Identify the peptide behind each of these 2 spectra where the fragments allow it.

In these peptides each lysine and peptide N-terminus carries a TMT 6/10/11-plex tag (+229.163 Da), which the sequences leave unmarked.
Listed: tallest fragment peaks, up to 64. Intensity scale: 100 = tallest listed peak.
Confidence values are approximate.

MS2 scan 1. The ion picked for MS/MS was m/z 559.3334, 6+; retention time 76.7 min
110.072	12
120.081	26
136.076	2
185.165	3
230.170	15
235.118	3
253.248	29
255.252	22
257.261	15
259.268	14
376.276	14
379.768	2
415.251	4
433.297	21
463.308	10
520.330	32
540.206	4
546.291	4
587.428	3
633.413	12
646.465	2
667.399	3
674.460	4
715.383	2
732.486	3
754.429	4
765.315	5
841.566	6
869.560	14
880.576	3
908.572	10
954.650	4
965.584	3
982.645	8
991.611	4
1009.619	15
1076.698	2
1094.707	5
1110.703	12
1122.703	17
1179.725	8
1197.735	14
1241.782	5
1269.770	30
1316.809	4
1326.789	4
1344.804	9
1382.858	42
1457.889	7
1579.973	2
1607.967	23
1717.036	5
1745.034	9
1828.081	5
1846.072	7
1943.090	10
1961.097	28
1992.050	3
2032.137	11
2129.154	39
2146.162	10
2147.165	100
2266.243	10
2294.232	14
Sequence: SKPHTLFLPQHTDADFILVVLSGK [0.75]
Peak assignments:
110.072 imm(H)
120.081 imm(F)
230.170 tag ion
235.118 internal-PH
376.276 y1
433.297 y2
520.330 y3
633.413 y4
646.465 a2
674.460 b2
732.486 y5
880.576 a4
908.572 b4
991.611 b5-H2O
1009.619 b5
1094.707 a6
1122.703 b6
1241.782 a7
1269.770 b7
1382.858 b8
1579.973 a10
1607.967 b10
1717.036 a11
1745.034 b11
1846.072 b12
1943.090 b13-H2O
1961.097 b13
2032.137 b14
2129.154 b15-H2O
2147.165 b15
2266.243 a16
2294.232 b16

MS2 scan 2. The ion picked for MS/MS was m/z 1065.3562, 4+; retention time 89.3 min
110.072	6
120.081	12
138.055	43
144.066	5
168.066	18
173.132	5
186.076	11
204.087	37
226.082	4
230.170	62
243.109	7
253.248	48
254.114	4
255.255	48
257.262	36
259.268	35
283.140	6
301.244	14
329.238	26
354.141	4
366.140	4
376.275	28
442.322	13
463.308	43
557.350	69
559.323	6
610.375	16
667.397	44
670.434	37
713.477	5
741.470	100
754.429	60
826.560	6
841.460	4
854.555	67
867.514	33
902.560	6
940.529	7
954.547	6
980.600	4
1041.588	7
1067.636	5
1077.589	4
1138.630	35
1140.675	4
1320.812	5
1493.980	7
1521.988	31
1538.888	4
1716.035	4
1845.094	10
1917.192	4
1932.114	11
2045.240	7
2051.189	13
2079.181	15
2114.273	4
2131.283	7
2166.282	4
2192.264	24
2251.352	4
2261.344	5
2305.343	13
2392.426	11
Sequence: VLDLAIPVNKPGQLQSFLLSGTQNQPSSLSGFSK [0.75]
Peak assignments:
120.081 imm(F)
230.170 tag ion
243.109 internal-QN
283.140 internal-PGQ
301.244 a1
329.238 b1
376.275 y1
442.322 b2
463.308 y2
557.350 b3
610.375 y3
667.397 y4
670.434 b4
713.477 a5
741.470 b5
754.429 y5
826.560 a6
854.555 b6
867.514 y6
902.560 b13²⁺
954.547 y7
1138.630 y9
1493.980 a10
1521.988 b10
1917.192 b14
2045.240 b15
2114.273 b16-H2O
2261.344 b17-H2O
2392.426 b18

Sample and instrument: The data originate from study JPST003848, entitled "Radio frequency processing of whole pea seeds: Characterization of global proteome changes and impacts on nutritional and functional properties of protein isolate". This sample is of Lathyrus oleraceus subsp. oleraceus origin. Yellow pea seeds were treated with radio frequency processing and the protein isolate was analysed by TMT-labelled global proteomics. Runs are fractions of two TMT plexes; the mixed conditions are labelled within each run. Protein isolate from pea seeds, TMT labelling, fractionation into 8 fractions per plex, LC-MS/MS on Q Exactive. Recorded for this sample: material: seed protein isolate. The digestion used trypsin. MS instrument: Q Exactive.